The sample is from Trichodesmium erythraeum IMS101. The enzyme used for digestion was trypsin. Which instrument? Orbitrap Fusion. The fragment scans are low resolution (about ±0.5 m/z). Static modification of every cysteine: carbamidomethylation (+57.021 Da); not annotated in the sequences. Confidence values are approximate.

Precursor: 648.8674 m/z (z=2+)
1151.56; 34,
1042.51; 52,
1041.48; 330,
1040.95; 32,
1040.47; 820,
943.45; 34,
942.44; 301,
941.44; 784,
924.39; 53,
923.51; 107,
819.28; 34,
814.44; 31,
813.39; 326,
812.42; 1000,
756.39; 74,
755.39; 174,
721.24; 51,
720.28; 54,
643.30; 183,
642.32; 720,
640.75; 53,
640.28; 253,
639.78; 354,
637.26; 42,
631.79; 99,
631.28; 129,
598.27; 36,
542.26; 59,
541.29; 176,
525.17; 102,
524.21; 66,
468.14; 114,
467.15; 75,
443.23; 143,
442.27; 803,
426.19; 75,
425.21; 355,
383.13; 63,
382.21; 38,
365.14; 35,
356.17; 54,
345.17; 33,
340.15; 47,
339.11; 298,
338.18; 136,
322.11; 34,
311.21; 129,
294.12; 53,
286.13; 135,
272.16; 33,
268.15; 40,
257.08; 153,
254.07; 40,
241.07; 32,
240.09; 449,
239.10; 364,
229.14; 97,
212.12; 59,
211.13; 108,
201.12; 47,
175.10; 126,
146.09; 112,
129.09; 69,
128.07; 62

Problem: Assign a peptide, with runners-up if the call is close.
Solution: QQVEGITVPGLR
Probability correct: 99%

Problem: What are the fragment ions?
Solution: y1 (175.10); a2 (229.14); b2-H2O (239.10); b2-NH3 (240.09); b2 (257.08); b3-H2O (338.18); b3-NH3 (339.11); y3 (345.17); b3 (356.17); y4-NH3 (425.21); y4-NH3 M+1 (426.19); y4 (442.27); y4 M+1 (443.23); b4-H2O (467.15); b4-NH3 (468.14); b5-NH3 (525.17); y5 (541.29); b6-H2O (637.26); p-H2O(2+) (639.78); y6 (642.32); y6 M+1 (643.30); y7 (755.39); y8 (812.42); y8 M+1 (813.39); y9-H2O (923.51); y9 (941.44); y9 M+1 (942.44); y10 (1040.47); y11-NH3 (1151.56)

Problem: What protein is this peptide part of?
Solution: Carboxysome shell protein CcmK (ccmK, Q10WQ2), residues 103 to 114.

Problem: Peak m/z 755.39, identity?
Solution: The ion y7 accounts for m/z 755.39: the last 7 residues (ITVPGLR), charge 1+.

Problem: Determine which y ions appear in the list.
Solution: y1, y3, y4, y5, y6, y7, y8, y9 and y10.